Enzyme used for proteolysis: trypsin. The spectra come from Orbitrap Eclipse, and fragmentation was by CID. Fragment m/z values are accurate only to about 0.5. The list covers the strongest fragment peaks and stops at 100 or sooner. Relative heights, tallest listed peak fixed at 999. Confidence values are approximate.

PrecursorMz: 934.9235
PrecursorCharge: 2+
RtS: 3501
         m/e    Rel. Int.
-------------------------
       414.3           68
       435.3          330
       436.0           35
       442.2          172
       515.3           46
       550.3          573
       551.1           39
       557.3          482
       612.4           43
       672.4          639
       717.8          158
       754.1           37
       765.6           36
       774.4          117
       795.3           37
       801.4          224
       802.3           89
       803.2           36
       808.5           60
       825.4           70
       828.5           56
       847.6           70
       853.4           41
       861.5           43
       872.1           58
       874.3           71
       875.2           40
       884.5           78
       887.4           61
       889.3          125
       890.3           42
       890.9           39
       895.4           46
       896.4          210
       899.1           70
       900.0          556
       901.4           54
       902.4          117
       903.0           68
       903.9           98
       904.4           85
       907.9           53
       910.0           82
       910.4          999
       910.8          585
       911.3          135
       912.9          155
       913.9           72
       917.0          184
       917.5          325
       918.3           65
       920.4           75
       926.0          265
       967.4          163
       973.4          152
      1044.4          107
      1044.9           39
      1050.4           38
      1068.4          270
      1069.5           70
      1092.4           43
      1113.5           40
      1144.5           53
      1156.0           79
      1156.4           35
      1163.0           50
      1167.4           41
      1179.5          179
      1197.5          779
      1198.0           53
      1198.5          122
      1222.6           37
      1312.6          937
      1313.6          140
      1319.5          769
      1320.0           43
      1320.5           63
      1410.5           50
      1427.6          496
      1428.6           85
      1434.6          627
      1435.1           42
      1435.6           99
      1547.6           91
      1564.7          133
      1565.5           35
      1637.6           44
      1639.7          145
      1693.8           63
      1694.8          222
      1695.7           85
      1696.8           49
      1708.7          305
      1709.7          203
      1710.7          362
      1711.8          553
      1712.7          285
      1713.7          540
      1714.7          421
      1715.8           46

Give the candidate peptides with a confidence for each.
[TMTpro]-HDDETAAC[Carbamidomethyl]DDLFR
ID confidence: 99%

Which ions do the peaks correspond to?
m/z 414.3: a1
m/z 435.3: y3
m/z 442.2: b1
m/z 550.3: y4
m/z 551.1: y4 iso1
m/z 557.3: b2
m/z 672.4: b3
m/z 717.8: b10^2
m/z 774.4: b11^2
m/z 801.4: b4
m/z 802.3: b4 iso1
m/z 825.4: y6
m/z 884.5: b5-H2O
m/z 896.4: y7
m/z 902.4: b5
m/z 926.0: prec-H2O^2
m/z 967.4: y8
m/z 973.4: b6
m/z 1044.4: b7
m/z 1050.4: y9-H2O
m/z 1068.4: y9
m/z 1069.5: y9 iso1
m/z 1179.5: y10-H2O
m/z 1197.5: y10
m/z 1312.6: y11
m/z 1313.6: y11 iso1
m/z 1319.5: b9
m/z 1410.5: y12-NH3
m/z 1427.6: y12
m/z 1428.6: y12 iso1
m/z 1434.6: b10
m/z 1547.6: b11
m/z 1694.8: b12
m/z 1695.7: b12 iso1

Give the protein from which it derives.
Uncharacterized protein (KY5_7797, A0A291QN05), residues 62 to 74.